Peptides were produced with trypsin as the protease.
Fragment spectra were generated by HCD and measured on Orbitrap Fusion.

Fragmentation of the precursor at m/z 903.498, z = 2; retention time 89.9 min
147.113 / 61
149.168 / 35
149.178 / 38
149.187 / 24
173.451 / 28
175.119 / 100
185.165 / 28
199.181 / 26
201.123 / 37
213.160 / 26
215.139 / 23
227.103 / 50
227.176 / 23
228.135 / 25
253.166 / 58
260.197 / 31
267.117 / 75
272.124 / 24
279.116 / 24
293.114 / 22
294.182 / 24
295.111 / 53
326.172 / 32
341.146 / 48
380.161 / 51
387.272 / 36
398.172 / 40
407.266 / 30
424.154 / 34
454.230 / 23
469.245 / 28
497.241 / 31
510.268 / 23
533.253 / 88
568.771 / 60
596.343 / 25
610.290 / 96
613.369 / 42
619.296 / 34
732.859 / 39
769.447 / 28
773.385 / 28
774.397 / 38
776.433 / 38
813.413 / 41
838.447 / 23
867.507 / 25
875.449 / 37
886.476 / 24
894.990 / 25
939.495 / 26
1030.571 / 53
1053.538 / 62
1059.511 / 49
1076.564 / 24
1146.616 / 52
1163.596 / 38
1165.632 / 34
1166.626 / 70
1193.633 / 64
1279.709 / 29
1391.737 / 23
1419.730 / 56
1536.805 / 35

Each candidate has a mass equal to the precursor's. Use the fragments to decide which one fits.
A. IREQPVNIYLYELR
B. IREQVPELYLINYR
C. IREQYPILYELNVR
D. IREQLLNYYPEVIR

The peptide is IREQLLNYYPEVIR (D). Matched ions (b and y): 3 for A, 3 for B, 3 for C and 13 for D.

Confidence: 0.99
Fragment assignments:
175.119,y1
387.272,y3
613.369,y5
776.433,y6
939.495,y7
1053.538,y8
1166.626,y9
1279.709,y10
1536.805,y12
867.507,b7
1030.571,b8
1193.633,b9
1419.730,b11
596.343,y5-NH3
838.447,y13-NH3 2+
253.166,b2-NH3
510.268,b4-NH3
1165.632,a9
1391.737,a11
894.990,p-NH3 2+
326.172,internal PEV